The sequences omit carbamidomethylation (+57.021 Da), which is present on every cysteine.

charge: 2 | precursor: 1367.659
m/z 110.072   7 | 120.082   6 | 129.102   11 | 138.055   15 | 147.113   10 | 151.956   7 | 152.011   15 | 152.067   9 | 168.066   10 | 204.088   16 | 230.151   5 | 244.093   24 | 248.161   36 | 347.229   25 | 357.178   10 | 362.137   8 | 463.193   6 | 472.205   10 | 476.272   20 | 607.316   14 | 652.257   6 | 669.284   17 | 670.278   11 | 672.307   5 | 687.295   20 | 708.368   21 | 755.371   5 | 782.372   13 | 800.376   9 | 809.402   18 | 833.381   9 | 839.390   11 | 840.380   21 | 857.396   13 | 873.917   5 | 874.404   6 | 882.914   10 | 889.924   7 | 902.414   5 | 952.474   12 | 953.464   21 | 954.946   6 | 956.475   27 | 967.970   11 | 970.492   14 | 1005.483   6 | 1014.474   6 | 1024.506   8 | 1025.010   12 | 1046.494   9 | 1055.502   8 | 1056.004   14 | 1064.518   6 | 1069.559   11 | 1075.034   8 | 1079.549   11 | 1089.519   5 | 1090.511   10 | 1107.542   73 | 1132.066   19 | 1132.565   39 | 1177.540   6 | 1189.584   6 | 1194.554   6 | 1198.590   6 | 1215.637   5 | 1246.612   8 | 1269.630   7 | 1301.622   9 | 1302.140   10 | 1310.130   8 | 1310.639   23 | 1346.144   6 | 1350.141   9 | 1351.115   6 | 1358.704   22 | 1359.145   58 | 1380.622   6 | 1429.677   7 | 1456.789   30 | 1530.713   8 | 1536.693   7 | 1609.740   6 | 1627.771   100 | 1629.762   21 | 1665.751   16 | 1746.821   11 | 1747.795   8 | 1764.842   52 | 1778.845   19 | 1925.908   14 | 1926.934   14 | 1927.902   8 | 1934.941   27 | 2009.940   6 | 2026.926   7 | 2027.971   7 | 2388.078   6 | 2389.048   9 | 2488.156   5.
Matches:
1) DQLDNTIGIHPTCAEIFTTMEVTK (0.99)
Chemical formula: C117H188N30O41S2
Bond coverage: 23 of 23
Protein: thioredoxin-disulfide reductase (NADPH) (txnrd3, A0A8M1PCD1)
Location: 566-589
Observed mass: 2733.303 Da
Stretches of unproven order: none
Interpreted peaks:
imm H 110.072
imm F 120.082
y1-18 129.102
y1 147.113
y2-18 230.151
b2 244.093
y2 248.161
y3 347.229
b3 357.178
internal-TME 362.137
b4 472.205
y4 476.272
y5 607.316
b6-18 669.284
b6-17 670.278
internal-PTCAEI 672.307
b6 687.295
y6 708.368
b7-18 782.372
b7 800.376
y7 809.402
b15^2 833.381
b8-18 839.390
b8-17 840.380
b8 857.396
y15-18^2 873.917
y15-17^2 874.404
y15^2 882.914
b16^2 889.924
b9-18 952.474
b9-17 953.464
b17-17^2 954.946
y8 956.475
y17^2 967.970
b9 970.492
b18-17^2 1005.483
y18^2 1024.506
y18^2 iso1 1025.010
b19-18^2 1055.502
b19-17^2 1056.004
b19^2 1064.518
y9 1069.559
y19^2 1075.034
a10 1079.549
b10-18 1089.519
b10-17 1090.511
b10 1107.542
y20^2 1132.066
y20^2 iso1 1132.565
y21^2 1189.584
b21^2 1194.554
y10 1198.590
y11 1269.630
y23-17^2 1301.622
y23^2 1310.130
y23^2 iso1 1310.639
p-17^2 1359.145
y12 1429.677
y13 1530.713
b14 1536.693
y14-18 1609.740
y14 1627.771
b15 1665.751
y15-18 1746.821
y15-17 1747.795
y15 1764.842
b16 1778.845
b17 1925.908
y17 1934.941
b18-17 2009.940
b18 2026.926
b21 2388.078

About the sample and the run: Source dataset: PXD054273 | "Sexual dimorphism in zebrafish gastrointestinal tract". Species: Danio rerio. Protease: trypsin. Setup: Q Exactive HF, HCD.